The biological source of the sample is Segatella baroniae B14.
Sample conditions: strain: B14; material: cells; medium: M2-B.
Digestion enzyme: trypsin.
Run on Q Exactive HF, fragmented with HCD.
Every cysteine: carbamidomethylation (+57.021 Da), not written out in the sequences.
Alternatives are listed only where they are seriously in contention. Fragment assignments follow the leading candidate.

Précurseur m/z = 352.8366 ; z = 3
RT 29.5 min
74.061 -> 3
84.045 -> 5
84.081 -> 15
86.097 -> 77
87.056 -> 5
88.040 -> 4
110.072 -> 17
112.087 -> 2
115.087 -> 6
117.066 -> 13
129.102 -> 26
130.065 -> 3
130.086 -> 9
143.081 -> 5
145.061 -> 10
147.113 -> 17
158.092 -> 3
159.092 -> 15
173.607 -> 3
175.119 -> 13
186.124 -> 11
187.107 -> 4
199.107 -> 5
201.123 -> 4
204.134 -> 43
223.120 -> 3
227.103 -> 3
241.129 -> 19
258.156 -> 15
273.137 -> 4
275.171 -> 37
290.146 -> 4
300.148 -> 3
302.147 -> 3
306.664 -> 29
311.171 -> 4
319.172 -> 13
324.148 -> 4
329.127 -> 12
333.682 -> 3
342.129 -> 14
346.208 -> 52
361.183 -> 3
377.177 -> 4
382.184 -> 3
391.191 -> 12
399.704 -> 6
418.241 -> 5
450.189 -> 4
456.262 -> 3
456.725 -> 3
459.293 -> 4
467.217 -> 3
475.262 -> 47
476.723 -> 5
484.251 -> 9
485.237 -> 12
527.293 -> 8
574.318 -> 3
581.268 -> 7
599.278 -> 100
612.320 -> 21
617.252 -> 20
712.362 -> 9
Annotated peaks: 87.056 = N immonium | 110.072 = H immonium | 112.087 = R-NH3 immonium | 117.066 = a2 | 145.061 = b2 | 158.092 = y1-NH3 | 159.092 = W immonium | 175.119 = y1 | 302.147 = y3-NH3 | 306.664 = y6(2+) | 319.172 = y3 | 391.191 = y7-NH3(2+) | 399.704 = y7(2+) | 418.241 = y4 | 456.725 = y8(2+) | 475.262 = y5 | 476.723 = y9-NH3(2+) | 485.237 = y9(2+) | 612.320 = y6
Sequence: SGNWHGVSGR - firm, 99%
Formula: C44H65N17O14
Share of listed intensity explained: 28%
Bonds covered: 8 of 9
From protein: Outer membrane protein (PBR_0332, D8DXY3)
Residues: 977-986
Another precursor seems to contribute: TRPEDIAAGK, 3+, precursor 353.19. Ions: 147.113 = y1 | 204.134 = y2 | 258.156 = b2 | 275.171 = y3 | 346.208 = y4 | 459.293 = y5 | 484.251 = b4 | 574.318 = y6 | 599.278 = b5 | 712.362 = b6